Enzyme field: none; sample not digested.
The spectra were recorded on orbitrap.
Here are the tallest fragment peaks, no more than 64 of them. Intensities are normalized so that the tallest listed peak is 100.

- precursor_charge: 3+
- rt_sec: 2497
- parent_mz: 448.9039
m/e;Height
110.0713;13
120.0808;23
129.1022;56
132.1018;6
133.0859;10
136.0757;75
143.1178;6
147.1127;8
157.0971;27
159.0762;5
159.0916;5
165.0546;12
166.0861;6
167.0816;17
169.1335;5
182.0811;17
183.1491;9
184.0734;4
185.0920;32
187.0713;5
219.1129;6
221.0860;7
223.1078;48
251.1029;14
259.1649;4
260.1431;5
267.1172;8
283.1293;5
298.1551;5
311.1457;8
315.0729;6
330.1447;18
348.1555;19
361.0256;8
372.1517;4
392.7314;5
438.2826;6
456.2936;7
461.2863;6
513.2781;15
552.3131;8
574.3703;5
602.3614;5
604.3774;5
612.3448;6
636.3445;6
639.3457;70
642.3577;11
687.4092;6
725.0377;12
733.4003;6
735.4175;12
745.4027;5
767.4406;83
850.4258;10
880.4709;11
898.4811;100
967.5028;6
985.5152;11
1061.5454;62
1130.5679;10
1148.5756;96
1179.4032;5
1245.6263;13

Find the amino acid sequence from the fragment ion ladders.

The neutral mass of the precursor (m/z 448.9039, 3+) is 1343.690 Da.

With water plus a proton (19.018) as the starting point, the y ladder from the C-terminus reads:
y1 182.0811: +163.0633 = Y
y2 283.1293: +101.0482 = T
y4 552.3131: +269.1838 = a gap consistent with L/I + R
y5 639.3457: +87.0326 = S
y6 767.4406: +128.0949 = K
y7 898.4811: +131.0405 = M
y8 1061.5454: +163.0643 = Y
y9 1148.5756: +87.0302 = S
y10 1245.6263: +97.0507 = P
Final y -> MH+: 99.07 = V

These singly charged ions give only part of the sequence: VPSYMKS(269.1838 Da)TY.

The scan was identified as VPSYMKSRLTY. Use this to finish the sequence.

RL accounts for the 269.1838 gap (calc. 269.185).
The peptide's calculated mass is 1343.691 Da.

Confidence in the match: secure, 99%
Fragment assignments:
  898.4811 y(7)+
  1148.5756 y(9)+
  767.4406 y(6)+
  136.0757 imm(Y)
  639.3457 y(5)+
  1061.5454 y(8)+
  223.1078 internal-SY-CO
  185.0920 internal-PS
  157.0971 internal-PS-CO
  348.1555 internal-PSY
  330.1447 internal-PSY-H2O
  182.0811 y(1)+
  167.0816 internal-PS-H2O
  251.1029 internal-SY
  1245.6263 y(10)+
  880.4709 y(7)-H2O+
  1130.5679 y(9)-H2O+
  552.3131 y(4)+
  283.1293 y(2)+
  169.1335 a(2)+
  260.1431 internal-MK